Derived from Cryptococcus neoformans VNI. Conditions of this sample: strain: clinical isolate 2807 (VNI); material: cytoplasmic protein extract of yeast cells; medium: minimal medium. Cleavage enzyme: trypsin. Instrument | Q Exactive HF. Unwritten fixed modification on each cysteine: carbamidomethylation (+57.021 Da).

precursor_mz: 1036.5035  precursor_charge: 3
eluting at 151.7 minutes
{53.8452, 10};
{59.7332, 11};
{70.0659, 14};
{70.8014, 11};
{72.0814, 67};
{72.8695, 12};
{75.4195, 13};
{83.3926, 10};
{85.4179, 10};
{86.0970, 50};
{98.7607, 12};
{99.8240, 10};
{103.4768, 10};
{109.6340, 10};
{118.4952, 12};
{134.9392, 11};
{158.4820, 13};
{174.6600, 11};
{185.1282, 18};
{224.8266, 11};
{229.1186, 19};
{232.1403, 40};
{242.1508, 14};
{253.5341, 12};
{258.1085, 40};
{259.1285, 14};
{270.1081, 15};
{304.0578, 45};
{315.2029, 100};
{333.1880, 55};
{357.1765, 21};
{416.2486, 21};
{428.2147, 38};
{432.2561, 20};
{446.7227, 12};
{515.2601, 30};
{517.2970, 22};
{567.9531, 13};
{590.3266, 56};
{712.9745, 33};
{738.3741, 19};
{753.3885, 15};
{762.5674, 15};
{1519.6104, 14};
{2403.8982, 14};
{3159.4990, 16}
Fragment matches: y2 at 232.1403; y3 at 333.1880; y4 at 432.2561; y6 at 590.3266; y7 at 753.3885; b6 at 515.2601; GAE internal at 258.1085; QEV internal at 357.1765; P immonium at 70.0659; V immonium at 72.0814; L/I immonium at 86.0970
Assignment: VGGGPFPTEDLATVGETLQEVGAEYGTVTGR, probability 60%
Observed mass: 3106.489 Da
Another precursor seems to contribute: LAENPNVSVLLVEAGVNNPSEITDITTPAK (3+, m/z 1035.88): b2 at 185.1282; y3 at 315.2029; y4 at 416.2486; b4 at 428.2147; y5 at 517.2970; b7 at 738.3741